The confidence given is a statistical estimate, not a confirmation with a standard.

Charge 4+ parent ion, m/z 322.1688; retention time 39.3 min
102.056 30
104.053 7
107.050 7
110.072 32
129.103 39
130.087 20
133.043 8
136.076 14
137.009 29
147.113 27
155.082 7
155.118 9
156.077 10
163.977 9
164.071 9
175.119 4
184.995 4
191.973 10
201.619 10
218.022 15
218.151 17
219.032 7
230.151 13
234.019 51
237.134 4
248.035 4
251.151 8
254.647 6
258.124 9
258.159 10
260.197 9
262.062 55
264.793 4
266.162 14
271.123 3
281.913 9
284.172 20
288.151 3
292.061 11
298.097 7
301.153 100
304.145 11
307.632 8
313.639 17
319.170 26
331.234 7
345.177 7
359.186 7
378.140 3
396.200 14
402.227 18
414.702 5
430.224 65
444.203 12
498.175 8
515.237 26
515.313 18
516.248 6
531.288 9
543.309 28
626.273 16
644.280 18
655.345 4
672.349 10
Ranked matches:
  VMRAALEAC(+57.02)HK (0.99)
Molecular formula: C53H92N18O15S2
Calculated mass: 1284.6431 Da
Bonds covered: 7 of 10
Measured neutral mass: 1284.646 Da
Order not fixed by the main ion series: M2-A4, A5-L6
Peak assignments:
int(MRAA)	430.224
y1-H2O+	129.103
imm H	110.072
imm E	102.056
y1+	147.113
y4+	515.237
y1-NH3+	130.087
y2+	284.172
y5+	644.280
y5-H2O++	313.639
y5-H2O+	626.273
y10+++	396.200
y2-H2O+	266.162
y3+	444.203
y4++	258.124
imm C(cam)	133.043
int(EAC(+57.02)H)	498.175
imm M	104.053
int(MRA)	359.186
y7++	414.702

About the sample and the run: The origin of the sample is Homo sapiens. Conditions of this sample: material: colorectal tissue, microdissected cells (FFPE); clinical group: adenoma. Digestion enzyme: trypsin. Which fragmentation method? HCD.